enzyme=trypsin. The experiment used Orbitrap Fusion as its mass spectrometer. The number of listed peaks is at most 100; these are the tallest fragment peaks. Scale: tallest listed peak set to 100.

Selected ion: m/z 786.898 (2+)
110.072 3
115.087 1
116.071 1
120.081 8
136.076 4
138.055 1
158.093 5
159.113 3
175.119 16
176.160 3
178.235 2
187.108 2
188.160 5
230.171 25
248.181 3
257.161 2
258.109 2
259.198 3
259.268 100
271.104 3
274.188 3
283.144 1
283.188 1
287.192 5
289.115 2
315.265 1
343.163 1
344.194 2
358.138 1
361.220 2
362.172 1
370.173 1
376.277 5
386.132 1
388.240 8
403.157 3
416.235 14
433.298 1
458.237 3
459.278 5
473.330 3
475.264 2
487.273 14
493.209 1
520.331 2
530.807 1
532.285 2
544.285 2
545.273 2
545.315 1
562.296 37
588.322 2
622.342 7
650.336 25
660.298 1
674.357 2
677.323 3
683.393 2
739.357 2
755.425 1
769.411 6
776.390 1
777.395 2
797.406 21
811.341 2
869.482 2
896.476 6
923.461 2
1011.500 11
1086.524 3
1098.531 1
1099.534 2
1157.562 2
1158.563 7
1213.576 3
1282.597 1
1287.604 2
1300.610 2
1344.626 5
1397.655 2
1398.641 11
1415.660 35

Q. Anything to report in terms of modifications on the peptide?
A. Yes. To be listed: a TMT 6/10/11-plex tag on the N-terminus.

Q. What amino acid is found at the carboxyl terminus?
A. R, arginine.

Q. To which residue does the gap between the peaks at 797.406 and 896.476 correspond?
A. The interval measures 99.070 and matches valine (V), residue mass 99.068.

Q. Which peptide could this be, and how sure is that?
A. [TMT6plex]-GEAYFVDSNSVR - 0.99

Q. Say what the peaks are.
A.
175.119	y1
274.188	y2
361.220	y3
475.264	y4
562.296	y5
677.323	y6
776.390	y7
923.461	y8
1086.524	y9
1157.562	y10
287.192	b1
416.235	b2
487.273	b3
650.336	b4
797.406	b5
896.476	b6
1011.500	b7
1098.531	b8
158.093	y1-NH3
257.161	y2-NH3
344.194	y3-NH3
458.237	y4-NH3
544.285	y5-H2O
545.273	y5-NH3
660.298	y6-NH3
259.198	a1
388.240	a2
459.278	a3
622.342	a4
769.411	a5
159.113	internal-SV-CO
187.108	internal-SV
271.104	internal-SNS-H2O
289.115	internal-SNS
362.172	internal-FVD
120.081	immonium F
136.076	immonium Y
230.171	cleaved tag
1099.534	b8 isotope

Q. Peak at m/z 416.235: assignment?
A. m/z 416.235 = b2; the first 2 residues (GE), charge 1+.